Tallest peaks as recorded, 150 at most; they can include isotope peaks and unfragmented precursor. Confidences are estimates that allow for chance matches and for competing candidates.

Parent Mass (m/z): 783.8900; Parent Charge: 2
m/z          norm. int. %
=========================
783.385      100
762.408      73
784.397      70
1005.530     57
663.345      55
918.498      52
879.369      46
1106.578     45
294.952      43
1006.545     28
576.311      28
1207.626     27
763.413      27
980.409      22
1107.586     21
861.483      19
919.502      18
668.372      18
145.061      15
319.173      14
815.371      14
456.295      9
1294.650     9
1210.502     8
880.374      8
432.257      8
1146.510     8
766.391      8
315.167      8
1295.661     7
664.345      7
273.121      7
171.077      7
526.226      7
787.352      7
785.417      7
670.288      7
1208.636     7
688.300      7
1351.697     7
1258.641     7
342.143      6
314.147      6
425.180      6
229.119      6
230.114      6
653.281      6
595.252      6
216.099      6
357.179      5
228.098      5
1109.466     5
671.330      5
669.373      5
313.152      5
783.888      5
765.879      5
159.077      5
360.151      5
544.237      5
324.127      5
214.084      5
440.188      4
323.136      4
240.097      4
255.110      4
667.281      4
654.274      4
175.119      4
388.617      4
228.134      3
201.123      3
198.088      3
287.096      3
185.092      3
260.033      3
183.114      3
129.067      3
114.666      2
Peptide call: SGAGSTTSGVVSGSLGSR (prob. 0.99)
Elemental formula: C61H107N21O27 | Calculated monoisotopic mass: 1565.7645 Da | Precursor error: +0.6 ppm | Bond coverage: 14 of 17 | From protein: E3 ubiquitin-protein ligase HUWE1 (HUWE1, Q7Z6Z7) | Location: 1848-1865 | Organism: Homo sapiens | Observed mass: 1565.765 Da
Ions assigned: internal GA = 129.067 | b2 = 145.061 | y1 = 175.119 | internal SL-H2O = 183.114 | b3-H2O = 198.088 | internal SL = 201.123 | b3 = 216.099 | b4-H2O = 255.110 | b4 = 273.121 | internal GSLG = 315.167 | y3 = 319.173 | b5-H2O = 342.143 | b5 = 360.151 | y4 = 432.257 | b7-H2O = 544.237 | y6 = 576.311 | y7 = 663.345 | y7 13C = 664.345 | b9-H2O = 688.300 | y8 = 762.408 | y8 13C = 763.413 | precursor^2+ = 783.888 | b10-H2O = 787.352 | y9 = 861.483 | y10 = 918.498 | y10 13C = 919.502 | y11 = 1005.530 | y12 = 1106.578 | y12 13C = 1107.586 | y13 = 1207.626 | y13 13C = 1208.636 | y14 = 1294.650 | y14 13C = 1295.661 | y15 = 1351.697

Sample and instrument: The material is from Homo sapiens. The technique used to fragment the peptides was HCD.